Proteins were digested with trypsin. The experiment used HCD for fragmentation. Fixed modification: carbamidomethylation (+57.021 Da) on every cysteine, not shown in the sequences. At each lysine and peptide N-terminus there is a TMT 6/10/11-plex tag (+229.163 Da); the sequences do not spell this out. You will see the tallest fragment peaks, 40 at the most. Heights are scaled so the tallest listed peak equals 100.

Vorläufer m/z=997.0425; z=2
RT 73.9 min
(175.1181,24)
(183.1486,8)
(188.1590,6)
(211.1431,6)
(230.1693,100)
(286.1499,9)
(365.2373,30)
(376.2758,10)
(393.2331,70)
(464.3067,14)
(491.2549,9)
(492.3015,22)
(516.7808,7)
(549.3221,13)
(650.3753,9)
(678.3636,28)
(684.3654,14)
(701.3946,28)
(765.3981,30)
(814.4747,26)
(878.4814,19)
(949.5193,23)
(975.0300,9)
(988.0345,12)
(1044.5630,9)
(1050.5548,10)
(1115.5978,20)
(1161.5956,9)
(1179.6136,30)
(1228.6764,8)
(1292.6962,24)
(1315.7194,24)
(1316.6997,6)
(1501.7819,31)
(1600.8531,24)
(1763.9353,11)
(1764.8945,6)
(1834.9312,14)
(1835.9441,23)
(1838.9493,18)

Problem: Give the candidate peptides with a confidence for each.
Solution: {"YVGESLATELPISTQR": "99%"}

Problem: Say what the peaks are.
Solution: 175.12: y1, 183.15: int. LP-CO, 211.14: int. LP, 230.17: cleaved tag, 286.15: y2-NH3, 365.24: a1, 393.23: b1, 464.31: a2, 491.25: y4, 492.30: b2, 549.32: b3, 678.36: b4, 684.37: y6-NH3, 701.39: y6, 765.40: b5, 814.47: y7, 878.48: b6, 949.52: b7, 988.03: precursor-H2O++, 1044.56: y9, 1050.55: b8, 1115.60: y10, 1161.60: b9-H2O, 1179.61: b9, 1228.68: y11, 1292.70: b10, 1315.72: y12, 1501.78: y14, 1600.85: y15

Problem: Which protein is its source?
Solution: Germinal-center associated nuclear protein (Mcm3ap, Q9WUU9, Mus musculus), residues 982 to 997.